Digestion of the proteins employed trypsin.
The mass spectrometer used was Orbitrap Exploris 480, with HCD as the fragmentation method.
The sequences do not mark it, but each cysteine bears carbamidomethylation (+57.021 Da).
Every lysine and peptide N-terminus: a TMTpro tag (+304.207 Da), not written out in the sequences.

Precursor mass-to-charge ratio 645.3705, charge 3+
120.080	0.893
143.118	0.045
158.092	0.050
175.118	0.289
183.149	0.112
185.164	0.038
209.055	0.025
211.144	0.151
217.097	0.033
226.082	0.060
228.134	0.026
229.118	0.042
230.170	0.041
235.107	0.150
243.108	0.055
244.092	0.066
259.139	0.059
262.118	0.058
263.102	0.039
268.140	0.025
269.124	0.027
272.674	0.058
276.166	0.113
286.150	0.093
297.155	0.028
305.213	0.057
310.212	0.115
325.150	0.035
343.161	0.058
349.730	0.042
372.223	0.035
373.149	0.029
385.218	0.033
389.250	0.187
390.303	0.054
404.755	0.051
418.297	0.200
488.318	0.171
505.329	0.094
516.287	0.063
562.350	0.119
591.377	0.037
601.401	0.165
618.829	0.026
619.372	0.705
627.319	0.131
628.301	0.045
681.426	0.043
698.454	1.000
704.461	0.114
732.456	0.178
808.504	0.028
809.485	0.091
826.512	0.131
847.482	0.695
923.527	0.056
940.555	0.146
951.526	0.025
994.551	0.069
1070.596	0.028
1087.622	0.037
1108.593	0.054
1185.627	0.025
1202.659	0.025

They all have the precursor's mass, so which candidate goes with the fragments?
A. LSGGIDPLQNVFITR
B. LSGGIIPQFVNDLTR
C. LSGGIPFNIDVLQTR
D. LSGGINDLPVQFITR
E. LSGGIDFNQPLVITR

Choose E, LSGGIDFNQPLVITR. b and y ions that find a matching peak: 11 for A, 9 for B, 8 for C, 9 for D and 19 for E.

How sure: 99%
Matched peaks: 175.118 = y1 +R; 276.166 = y2 +T; 389.250 = y3 +I; 488.318 = y4 +V; 601.401 = y5 +L; 698.454 = y6 +P; 349.730 = y6++; 826.512 = y7 +Q; 940.555 = y8 +N; 1087.622 = y9 +F; 1202.659 = y10 +D; 418.297 = b1 +L; 505.329 = b2 +S; 562.350 = b3 +G; 619.372 = b4 +G; 732.456 = b5 +I; 847.482 = b6 +D; 994.551 = b7 +F; 1108.593 = b8 +N; 158.092 = y1-NH3; 259.139 = y2-NH3; 372.223 = y3-NH3; 681.426 = y6-NH3; 808.504 = y7-H2O; 809.485 = y7-NH3; 404.755 = y7-H2O++; 923.527 = y8-NH3; 1070.596 = y9-NH3; 1185.627 = y10-NH3; 390.303 = a1; 591.377 = a4; 704.461 = a5; 183.149 = internal-PL-CO; 211.144 = internal-PL; 228.134 = internal-GGI; 229.118 = internal-ID; 235.107 = internal-DF-CO; 243.108 = internal-NQ; 262.118 = internal-FN; 263.102 = internal-DF; 310.212 = internal-PLV; 343.161 = internal-GGID; 120.080 = imm. F; 305.213 = cleaved tag